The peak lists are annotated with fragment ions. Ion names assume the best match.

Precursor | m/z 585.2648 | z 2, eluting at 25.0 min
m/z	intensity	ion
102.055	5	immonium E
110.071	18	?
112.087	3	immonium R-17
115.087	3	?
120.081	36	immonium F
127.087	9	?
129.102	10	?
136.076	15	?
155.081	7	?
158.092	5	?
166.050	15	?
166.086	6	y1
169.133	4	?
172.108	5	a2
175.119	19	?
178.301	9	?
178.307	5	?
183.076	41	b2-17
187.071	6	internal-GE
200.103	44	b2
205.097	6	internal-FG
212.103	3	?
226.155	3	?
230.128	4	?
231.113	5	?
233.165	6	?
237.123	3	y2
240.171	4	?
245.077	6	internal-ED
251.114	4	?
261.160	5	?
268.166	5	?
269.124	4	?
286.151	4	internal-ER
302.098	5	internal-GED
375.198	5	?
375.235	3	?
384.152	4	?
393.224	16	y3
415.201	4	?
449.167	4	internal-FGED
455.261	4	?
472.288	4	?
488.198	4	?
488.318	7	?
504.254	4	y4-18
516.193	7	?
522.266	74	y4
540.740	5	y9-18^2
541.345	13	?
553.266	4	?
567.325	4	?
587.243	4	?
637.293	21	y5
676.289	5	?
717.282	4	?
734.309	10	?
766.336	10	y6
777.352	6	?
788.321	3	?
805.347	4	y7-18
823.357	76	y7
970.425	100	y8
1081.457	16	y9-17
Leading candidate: AQFGEDERAF [99%]
Modifications: none | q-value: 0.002 | From protein: Coactosin-like protein (O3P69_013881, A0AAW0SQC8) | Protein positions: 66-75 | Organism: Scylla paramamosain | Measured neutral mass: 1168.515 Da | Peptide ends: one end was not made by the enzyme | Order taken from the database: A1-Q2

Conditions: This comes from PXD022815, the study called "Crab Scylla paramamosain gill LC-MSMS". The sample derives from Scylla paramamosain. Enzyme used for proteolysis: trypsin. Instrument: Orbitrap Fusion Lumos; fragmentation: HCD.